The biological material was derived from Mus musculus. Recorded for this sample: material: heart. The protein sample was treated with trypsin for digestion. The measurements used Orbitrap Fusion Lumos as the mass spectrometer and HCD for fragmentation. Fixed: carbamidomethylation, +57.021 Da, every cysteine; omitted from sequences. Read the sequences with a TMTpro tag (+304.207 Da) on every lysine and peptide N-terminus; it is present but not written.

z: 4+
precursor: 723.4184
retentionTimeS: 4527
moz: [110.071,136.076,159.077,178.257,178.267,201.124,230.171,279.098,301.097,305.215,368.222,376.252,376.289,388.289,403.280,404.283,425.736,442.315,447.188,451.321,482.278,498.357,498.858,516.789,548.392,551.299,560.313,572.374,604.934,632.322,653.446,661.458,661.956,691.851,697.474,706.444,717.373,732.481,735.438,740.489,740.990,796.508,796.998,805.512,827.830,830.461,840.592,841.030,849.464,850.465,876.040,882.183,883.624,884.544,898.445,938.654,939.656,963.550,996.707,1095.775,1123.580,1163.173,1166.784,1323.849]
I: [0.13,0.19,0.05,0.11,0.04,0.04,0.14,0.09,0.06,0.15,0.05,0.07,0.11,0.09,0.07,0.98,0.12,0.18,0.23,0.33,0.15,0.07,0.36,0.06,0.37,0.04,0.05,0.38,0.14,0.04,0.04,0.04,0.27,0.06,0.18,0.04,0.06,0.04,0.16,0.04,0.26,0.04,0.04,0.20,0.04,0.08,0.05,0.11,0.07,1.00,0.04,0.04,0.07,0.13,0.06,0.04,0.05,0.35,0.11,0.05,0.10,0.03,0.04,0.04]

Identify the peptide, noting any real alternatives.
VPAYDLCSAESANLVLKK (99%)

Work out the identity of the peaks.
136.08 -> Imm-Y, 159.08 -> int(SA), 279.10 -> int(YD), 305.22 -> whole tag, 376.29 -> a_1, 404.28 -> b_1, 442.32 -> y_2^2, 447.19 -> int(PAYD), 451.32 -> y_1, 498.86 -> y_3^2, 548.39 -> y_4^2, 572.37 -> b_3, 604.93 -> y_5^2, 653.45 -> y_6-17^2, 661.96 -> y_6^2, 697.47 -> y_7^2, 732.48 -> y_8-17^2, 735.44 -> b_4, 740.99 -> y_8^2, 796.51 -> y_9-18^2, 797.00 -> y_9-17^2, 805.51 -> y_9^2, 841.03 -> y_10^2, 850.47 -> b_5, 876.04 -> y_11-17^2, 883.62 -> y_2, 884.54 -> y_11^2, 963.55 -> b_6, 996.71 -> y_3, 1095.78 -> y_4, 1123.58 -> b_7